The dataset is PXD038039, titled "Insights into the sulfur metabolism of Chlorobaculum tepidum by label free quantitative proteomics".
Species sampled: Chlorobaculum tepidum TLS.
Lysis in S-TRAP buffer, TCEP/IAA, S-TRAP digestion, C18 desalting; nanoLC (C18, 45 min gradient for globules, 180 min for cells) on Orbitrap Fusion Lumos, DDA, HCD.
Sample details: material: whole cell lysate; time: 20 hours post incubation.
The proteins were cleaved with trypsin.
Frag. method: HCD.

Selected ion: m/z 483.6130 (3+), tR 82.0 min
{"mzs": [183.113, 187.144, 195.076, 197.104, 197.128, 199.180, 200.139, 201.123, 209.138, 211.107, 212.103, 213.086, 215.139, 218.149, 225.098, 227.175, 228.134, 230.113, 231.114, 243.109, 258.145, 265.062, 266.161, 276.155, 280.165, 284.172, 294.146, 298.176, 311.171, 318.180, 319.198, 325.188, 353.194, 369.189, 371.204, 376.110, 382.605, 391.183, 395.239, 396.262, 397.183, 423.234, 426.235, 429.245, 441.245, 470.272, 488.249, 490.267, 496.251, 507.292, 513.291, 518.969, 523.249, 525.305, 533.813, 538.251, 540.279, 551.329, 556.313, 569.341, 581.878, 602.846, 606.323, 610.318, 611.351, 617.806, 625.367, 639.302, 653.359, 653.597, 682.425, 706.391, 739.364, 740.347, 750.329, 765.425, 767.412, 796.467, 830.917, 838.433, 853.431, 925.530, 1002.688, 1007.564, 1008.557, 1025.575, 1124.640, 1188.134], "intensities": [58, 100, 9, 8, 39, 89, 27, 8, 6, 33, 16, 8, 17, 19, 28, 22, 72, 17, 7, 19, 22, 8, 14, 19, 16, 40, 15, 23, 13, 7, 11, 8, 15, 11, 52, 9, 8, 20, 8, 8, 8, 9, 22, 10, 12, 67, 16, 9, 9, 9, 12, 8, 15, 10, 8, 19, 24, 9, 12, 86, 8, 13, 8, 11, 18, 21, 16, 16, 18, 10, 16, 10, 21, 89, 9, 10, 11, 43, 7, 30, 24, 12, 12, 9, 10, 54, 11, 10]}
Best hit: INPVTQNIVVSHK (99%)
PTMs: none
Explained intensity: 42%
Bonds covered: 10 of 12
Precursor neutral mass: 1447.817 Da
Residues the ladder does not order: I1-N2, H12-K13
Peak annotations: y2 = 284.172, y3 = 371.204, y4 = 470.272, y5 = 569.341, y6 = 682.425, y7 = 796.467, y9 = 1025.575, y9(2+) = 513.291, y10 = 1124.640, y11(2+) = 611.351, b2 = 228.134, b3 = 325.188, b5 = 525.305, b6 = 653.359, b7 = 767.412, y2-H2O = 266.161, y3-H2O = 353.194, y5-H2O = 551.329, y9-H2O = 1007.564, y9-NH3 = 1008.557, b2-NH3 = 211.107, b5-H2O = 507.292, a2 = 200.139, a6 = 625.367, int PVT-H2O = 280.165, int PVT = 298.176, int NPV = 311.171, int VVSH = 423.234, int PVTQ = 426.235, int PVTQN = 540.279